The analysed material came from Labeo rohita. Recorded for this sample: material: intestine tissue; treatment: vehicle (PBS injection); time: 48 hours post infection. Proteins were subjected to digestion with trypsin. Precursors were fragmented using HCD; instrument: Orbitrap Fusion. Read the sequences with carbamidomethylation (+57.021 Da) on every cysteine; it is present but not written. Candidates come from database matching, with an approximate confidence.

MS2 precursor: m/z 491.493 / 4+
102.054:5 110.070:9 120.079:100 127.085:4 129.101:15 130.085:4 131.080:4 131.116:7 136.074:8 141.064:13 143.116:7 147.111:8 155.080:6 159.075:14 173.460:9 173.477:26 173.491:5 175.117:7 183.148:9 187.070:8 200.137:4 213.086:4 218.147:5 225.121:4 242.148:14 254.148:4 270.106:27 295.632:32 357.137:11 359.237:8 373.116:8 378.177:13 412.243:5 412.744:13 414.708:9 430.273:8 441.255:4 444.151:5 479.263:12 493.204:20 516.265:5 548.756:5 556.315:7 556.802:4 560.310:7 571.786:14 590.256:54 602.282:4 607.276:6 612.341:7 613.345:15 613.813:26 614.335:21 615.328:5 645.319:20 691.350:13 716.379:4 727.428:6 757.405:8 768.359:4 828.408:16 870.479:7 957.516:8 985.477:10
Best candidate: IQLQHHISPGDFPDCAK
Posterior probability: 99%
PTMs: only the fixed ones | Molecular formula: C86H131N25O26S | Monoisotopic mass: 1961.9418 Da | Intensity explained: 54% | Backbone bonds with an ion: 9 of 16 | Protein match: EH domain-containing protein 2 (H4Q32_014268, A0ABQ8LTC3) | Protein positions: 355-371 | Organism: Labeo rohita | Measured neutral mass: 1961.943 Da | Order not fixed by the main ion series: I1-Q2, L3-H6, I7-S8, P9-D11
Fragment assignments:
y1: 147.111
y2: 218.147
y3: 378.177
y4: 493.204
y5: 590.256
y5++: 295.632
b2: 242.148
b6: 757.405
b8: 957.516
b8++: 479.263
b11++: 613.813
y1-H2O: 129.101
y1-NH3: 130.085
y2-H2O: 200.137
b2-NH3: 225.121
int(PG-CO): 127.085
int(PG): 155.080
int(PD): 213.086
int(PGD): 270.106
int(SPGD): 357.137
int(PDC): 373.116
int(PDCA): 444.151
int(LQHH): 516.265
imm. H: 110.070
imm. F: 120.079